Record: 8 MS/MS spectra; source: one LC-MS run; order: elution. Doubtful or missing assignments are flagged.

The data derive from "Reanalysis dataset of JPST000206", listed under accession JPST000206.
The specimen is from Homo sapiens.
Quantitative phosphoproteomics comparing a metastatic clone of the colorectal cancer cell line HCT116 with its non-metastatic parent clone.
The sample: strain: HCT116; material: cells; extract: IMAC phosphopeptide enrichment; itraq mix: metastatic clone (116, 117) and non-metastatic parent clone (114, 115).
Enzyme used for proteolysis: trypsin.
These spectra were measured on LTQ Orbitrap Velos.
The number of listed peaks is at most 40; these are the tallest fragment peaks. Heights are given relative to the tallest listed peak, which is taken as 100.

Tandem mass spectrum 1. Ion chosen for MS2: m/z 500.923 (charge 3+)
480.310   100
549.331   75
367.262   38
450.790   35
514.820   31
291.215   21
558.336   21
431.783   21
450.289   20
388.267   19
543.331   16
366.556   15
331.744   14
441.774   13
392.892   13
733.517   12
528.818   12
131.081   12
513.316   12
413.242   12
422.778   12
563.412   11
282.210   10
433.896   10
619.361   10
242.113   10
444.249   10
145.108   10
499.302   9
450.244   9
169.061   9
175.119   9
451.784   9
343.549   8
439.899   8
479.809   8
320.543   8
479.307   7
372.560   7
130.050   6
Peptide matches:
1) [+42.0106]-SGTSS[+79.9663]PEAVK[+144.1021]K[+144.1021] - highly likely
Calculated monoisotopic mass: 1499.7476 Da
Cleavages seen: 7 of 10
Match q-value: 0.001
Neutral mass: 1499.747 Da
Residues whose order the peaks leave open: G2-S5
Ions assigned: 130.050 [b1] | 145.108 [whole tag] | 169.061 [b2-H2O] | 282.210 [y2^2] | 291.215 [y1] | 331.744 [y3^2] | 367.262 [y4^2] | 422.778 [y5-H2O^2] | 431.783 [y5^2] | 480.310 [y6^2] | 514.820 [y7-H3PO4^2] | 558.336 [y8-H3PO4^2] | 563.412 [y2] | 733.517 [y4]

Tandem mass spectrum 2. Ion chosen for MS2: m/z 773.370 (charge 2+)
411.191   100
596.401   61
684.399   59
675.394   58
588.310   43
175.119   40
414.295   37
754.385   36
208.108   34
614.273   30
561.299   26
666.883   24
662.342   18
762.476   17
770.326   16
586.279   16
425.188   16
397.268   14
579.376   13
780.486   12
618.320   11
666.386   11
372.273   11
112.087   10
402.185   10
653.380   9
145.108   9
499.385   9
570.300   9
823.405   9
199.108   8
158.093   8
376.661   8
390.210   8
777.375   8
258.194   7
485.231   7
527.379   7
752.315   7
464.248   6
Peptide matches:
1) [+144.1021]-LRLS[+79.9663]PS[+79.9663]PTSQR - highly likely
2) [+144.1021]-LRLS[+79.9663]PSPT[+79.9663]SQR - less likely
Same sequence; the site is what is uncertain.
Calculated monoisotopic mass: 1544.7235 Da
Cleavages seen: 6 of 10
Neutral mass: 1544.725 Da
Residues whose order the peaks leave open: S4-S6, P7-T8, S9-Q10
Ions assigned for the leading candidate: 112.087 [immonium R-NH3] | 145.108 [whole tag] | 158.093 [y1-NH3] | 175.119 [y1] | 258.194 [b1] | 390.210 [y3] | 397.268 [b2-NH3] | 414.295 [b2] | 499.385 [a3] | 527.379 [b3] | 570.300 [y5-H2O] | 588.310 [y5] | 596.401 [b4-H3PO4] | 754.385 [y7-H3PO4]

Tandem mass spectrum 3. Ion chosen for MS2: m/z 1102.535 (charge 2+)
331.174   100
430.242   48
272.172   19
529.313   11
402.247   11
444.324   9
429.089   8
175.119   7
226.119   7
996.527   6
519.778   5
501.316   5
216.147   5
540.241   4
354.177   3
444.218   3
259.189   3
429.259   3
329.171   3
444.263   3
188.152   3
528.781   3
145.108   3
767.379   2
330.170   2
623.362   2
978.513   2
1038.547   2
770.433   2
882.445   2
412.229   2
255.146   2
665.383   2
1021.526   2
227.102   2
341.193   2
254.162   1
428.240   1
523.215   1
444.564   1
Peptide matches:
1) [+144.1021]-ADVVPQQADPEFPRAS[+79.9663]PR - almost certain
Calculated monoisotopic mass: 2203.0545 Da
Cleavages seen: 6 of 17
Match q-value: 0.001
Neutral mass: 2203.055 Da
Residues whose order the peaks leave open: P5-S16
Ions assigned: 145.108 [whole tag] | 175.119 [y1] | 188.152 [a1] | 216.147 [b1] | 226.119 [PQ internal] | 227.102 [PE internal] | 254.162 [y2-H2O] | 255.146 [y2-NH3] | 272.172 [y2] | 331.174 [b2] | 341.193 [y3-H3PO4] | 354.177 [PQQ internal] | 402.247 [a3] | 412.229 [b3-H2O] | 430.242 [b3] | 501.316 [a4] | 519.778 [y9-H3PO4^2] | 529.313 [b4] | 540.241 [PQQAD internal] | 665.383 [y6-H3PO4] | 1038.547 [y9-H3PO4]

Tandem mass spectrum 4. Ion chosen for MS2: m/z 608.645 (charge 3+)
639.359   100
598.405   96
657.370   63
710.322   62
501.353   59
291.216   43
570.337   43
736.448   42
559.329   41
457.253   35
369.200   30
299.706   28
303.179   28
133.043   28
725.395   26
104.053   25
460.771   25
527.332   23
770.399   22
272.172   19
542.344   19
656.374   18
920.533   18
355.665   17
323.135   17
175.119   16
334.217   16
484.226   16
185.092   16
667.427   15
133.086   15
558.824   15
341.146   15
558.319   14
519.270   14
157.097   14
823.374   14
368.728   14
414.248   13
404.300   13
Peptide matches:
1) [+144.1021]-ASPGLSMPSSS[+79.9663]PPIK[+144.1021] - highly likely
2) [+144.1021]-ASPGLSMPS[+79.9663]SSPPIK[+144.1021] - less likely
Same sequence; the site is what is uncertain.
Calculated monoisotopic mass: 1822.9144 Da
Cleavages seen: 8 of 14
Neutral mass: 1822.913 Da
Residues whose order the peaks leave open: A1-S2, P3-G4, M7-S11
Ions assigned for the leading candidate: 104.053 [immonium M] | 157.097 [SP-CO internal] | 185.092 [SP internal] | 291.216 [y1] | 299.706 [y4^2] | 303.179 [b2] | 334.217 [y5-H3PO4^2] | 404.300 [y2] | 457.253 [b4] | 501.353 [y3] | 542.344 [a5] | 570.337 [b5] | 598.405 [y4] | 639.359 [b6-H2O] | 657.370 [b6] | 667.427 [y5-H3PO4] | 770.399 [b7-H2O]

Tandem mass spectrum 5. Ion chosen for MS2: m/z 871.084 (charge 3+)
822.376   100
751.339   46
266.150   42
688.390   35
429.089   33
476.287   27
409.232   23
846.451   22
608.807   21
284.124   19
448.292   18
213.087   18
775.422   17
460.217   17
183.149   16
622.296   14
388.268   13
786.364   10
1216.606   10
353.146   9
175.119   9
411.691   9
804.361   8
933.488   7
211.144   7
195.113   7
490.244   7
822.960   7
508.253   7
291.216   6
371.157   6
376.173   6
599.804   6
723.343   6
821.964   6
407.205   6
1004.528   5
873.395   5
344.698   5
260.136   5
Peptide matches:
1) [+144.1021]-DFTNEAPPAPLPDASASPLS[+79.9663]PHR - almost certain
Calculated monoisotopic mass: 2610.2237 Da
Cleavages seen: 10 of 22
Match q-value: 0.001
Neutral mass: 2610.230 Da
Residues whose order the peaks leave open: P7-A16, P18-S20, P21-H22
Ions assigned: 175.119 [y1] | 183.149 [PL-CO internal] | 195.113 [PP internal] | 211.144 [PL internal] | 213.087 [PD internal] | 260.136 [b1] | 266.150 [APP internal] | 284.124 [PDA internal] | 344.698 [y6-H3PO4^2] | 371.157 [PDAS internal] | 407.205 [b2] | 409.232 [y3] | 476.287 [PPAPL internal] | 490.244 [b3-H2O] | 508.253 [b3] | 608.807 [y12-H3PO4^2] | 622.296 [b4] | 688.390 [y6-H3PO4] | 723.343 [a5] | 751.339 [b5] | 775.422 [y7-H3PO4] | 786.364 [y6] | 804.361 [b6-H2O] | 822.376 [b6] | 846.451 [y8-H3PO4] | 873.395 [y7] | 933.488 [y9-H3PO4] | 1004.528 [y10-H3PO4] | 1216.606 [y12-H3PO4]

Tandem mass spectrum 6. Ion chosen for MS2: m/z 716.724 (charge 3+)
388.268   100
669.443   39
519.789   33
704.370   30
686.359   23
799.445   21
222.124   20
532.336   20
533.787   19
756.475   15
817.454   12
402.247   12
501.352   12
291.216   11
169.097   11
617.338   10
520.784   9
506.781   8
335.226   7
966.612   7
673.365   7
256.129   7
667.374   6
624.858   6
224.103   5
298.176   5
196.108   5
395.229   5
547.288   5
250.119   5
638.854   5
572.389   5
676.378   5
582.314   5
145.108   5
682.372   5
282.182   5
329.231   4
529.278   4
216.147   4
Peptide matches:
1) [+144.1021]-ALSSGGSITS[+79.9663]PPLSPALPK[+144.1021] - highly likely
2) [+144.1021]-ALSSGGSIT[+79.9663]SPPLSPALPK[+144.1021] - less likely
Same sequence; the site is what is uncertain.
Calculated monoisotopic mass: 2147.1483 Da
Cleavages seen: 13 of 18
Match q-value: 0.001
Neutral mass: 2147.150 Da
Residues whose order the peaks leave open: S3-G6, T9-S10, P12-L13
Ions assigned for the leading candidate: 145.108 [whole tag] | 169.097 [PA internal] | 216.147 [b1] | 256.129 [SPA internal] | 282.182 [PAL internal] | 291.216 [y1] | 298.176 [PLS internal] | 329.231 [b2] | 335.226 [y5^2] | 388.268 [y2] | 395.229 [PPLS internal] | 501.352 [y3] | 532.336 [y9^2] | 572.389 [y4] | 617.338 [b6] | 669.443 [y5] | 676.378 [a7] | 686.359 [b7-H2O] | 704.370 [b7] | 756.475 [y6] | 799.445 [b8-H2O] | 817.454 [b8] | 966.612 [y8]

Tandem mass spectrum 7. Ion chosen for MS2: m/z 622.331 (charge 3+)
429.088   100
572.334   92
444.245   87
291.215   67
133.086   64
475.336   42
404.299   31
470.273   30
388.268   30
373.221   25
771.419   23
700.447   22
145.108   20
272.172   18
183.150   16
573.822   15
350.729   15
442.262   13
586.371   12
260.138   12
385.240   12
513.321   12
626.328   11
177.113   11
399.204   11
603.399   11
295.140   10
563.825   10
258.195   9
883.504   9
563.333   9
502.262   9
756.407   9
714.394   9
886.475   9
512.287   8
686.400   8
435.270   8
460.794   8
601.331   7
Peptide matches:
1) [+144.1021]-DLPPFGINS[+79.9663]PQALK[+144.1021] - almost certain
Calculated monoisotopic mass: 1863.9739 Da
Cleavages seen: 10 of 13
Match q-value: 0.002
Neutral mass: 1863.971 Da
Residues whose order the peaks leave open: P4-F5, I7-S9
Ions assigned: 145.108 [whole tag] | 260.138 [b1] | 291.215 [y1] | 350.729 [y5^2] | 373.221 [b2] | 385.240 [y6-H3PO4^2] | 399.204 [PPFG internal] | 404.299 [y2] | 470.273 [b3] | 475.336 [y3] | 512.287 [PPFGI internal] | 586.371 [y4-NH3] | 603.399 [y4] | 626.328 [PPFGIN internal] | 686.400 [a5] | 700.447 [y5] | 714.394 [b5] | 771.419 [b6] | 883.504 [y7-H3PO4]

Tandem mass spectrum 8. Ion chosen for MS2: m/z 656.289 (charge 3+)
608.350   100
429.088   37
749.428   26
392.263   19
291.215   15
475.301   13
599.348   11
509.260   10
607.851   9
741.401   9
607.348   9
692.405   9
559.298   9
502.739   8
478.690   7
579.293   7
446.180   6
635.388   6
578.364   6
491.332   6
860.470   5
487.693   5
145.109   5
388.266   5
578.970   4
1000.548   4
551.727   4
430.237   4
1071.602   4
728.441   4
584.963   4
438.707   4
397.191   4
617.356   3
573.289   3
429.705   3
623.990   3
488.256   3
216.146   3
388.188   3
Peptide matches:
1) [+144.1021]-AS[+79.9663]SHS[+79.9663]SQTQGGGSVTK[+144.1021] - less likely
2) [+144.1021]-ASSHS[+79.9663]S[+79.9663]QTQGGGSVTK[+144.1021] - less likely
3) [+144.1021]-ASS[+79.9663]HS[+79.9663]SQTQGGGSVTK[+144.1021] - less likely
4) [+144.1021]-ASS[+79.9663]HSS[+79.9663]QTQGGGSVTK[+144.1021] - less likely
Same sequence; the site is what is uncertain.
Neutral mass: 1965.845 Da
Ions assigned for the leading candidate: 145.109 [whole tag] | 216.146 [b1] | 291.215 [y1] | 392.263 [y2] | 446.180 [b7-H3PO4^2] | 491.332 [y3] | 509.260 [b4-H3PO4] | 578.364 [y4] | 635.388 [y5] | 692.405 [y6] | 749.428 [y7]